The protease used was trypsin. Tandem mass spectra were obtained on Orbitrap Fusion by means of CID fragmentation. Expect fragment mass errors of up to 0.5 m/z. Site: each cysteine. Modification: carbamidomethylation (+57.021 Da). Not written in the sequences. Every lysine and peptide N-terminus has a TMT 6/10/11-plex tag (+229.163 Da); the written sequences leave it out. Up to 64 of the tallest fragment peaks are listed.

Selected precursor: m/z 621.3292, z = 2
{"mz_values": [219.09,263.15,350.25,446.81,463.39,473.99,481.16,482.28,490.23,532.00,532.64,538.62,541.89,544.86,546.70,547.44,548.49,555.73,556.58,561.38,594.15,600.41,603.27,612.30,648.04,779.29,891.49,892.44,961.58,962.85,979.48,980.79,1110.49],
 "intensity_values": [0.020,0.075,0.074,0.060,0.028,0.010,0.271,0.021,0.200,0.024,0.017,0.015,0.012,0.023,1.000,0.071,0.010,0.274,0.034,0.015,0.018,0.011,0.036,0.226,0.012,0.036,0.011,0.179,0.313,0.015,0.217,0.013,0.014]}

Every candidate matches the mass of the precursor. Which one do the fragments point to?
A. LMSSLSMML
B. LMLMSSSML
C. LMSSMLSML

C

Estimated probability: 99%
Peak assignments: y_2 at 263.15 | y_3 at 350.25 | y_4 at 463.39 | p-H2O^2 at 612.30 | b_5 at 779.29 | b_6 at 892.44 | b_7-H2O at 961.58 | b_7 at 979.48